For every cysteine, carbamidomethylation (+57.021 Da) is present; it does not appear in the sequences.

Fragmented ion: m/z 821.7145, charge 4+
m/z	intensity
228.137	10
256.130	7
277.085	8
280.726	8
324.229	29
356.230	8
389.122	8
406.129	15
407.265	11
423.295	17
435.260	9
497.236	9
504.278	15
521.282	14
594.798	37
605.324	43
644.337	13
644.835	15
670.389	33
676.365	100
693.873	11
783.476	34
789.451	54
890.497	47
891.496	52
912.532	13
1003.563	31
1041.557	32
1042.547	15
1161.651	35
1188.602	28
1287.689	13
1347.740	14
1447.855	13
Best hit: KGGISNILEEM[+15.9949]VVQPLLVSVSALTLATETVR
Reliability: 0.99
Other possibilities: none found
PTMs: oxidation on M11
Molecular formula: C144H251N37O47S
Calculated mass: 3282.8109 Da
Intensity explained: 84%
Cleavages seen: 15 of 30
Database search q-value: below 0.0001
Neutral mass: 3282.829 Da
Stretches of unproven order: K1-I4, S5-I7, Q14-V18, S19-V20, S21-L23, E28-R31
Peak annotations:
676.37: y6
789.45: y7
891.50: y8 isotope
890.50: y8
605.32: y5
594.80: b11^2
1161.65: y11
783.48: b8
670.39: b7
1041.56: b10
324.23: int(PLL)
1188.60: b11
423.30: int(PLLV)
504.28: y4
406.13: int(EEM[+15.9949])
644.84: b12^2 isotope
521.28: b10^2
1347.74: y13
644.34: b12^2
912.53: b9
693.87: b13^2
228.14: int(NI)
356.23: b4
277.09: int(EM[+15.9949])

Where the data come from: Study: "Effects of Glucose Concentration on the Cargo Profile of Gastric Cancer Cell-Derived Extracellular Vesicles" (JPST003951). The sample derives from Mus musculus. Sample details: strain: GAN-KP gastric cancer cells; material: extracellular vesicles from conditioned medium. Protease for the digest: trypsin. Measurements were performed with Q Exactive as the instrument.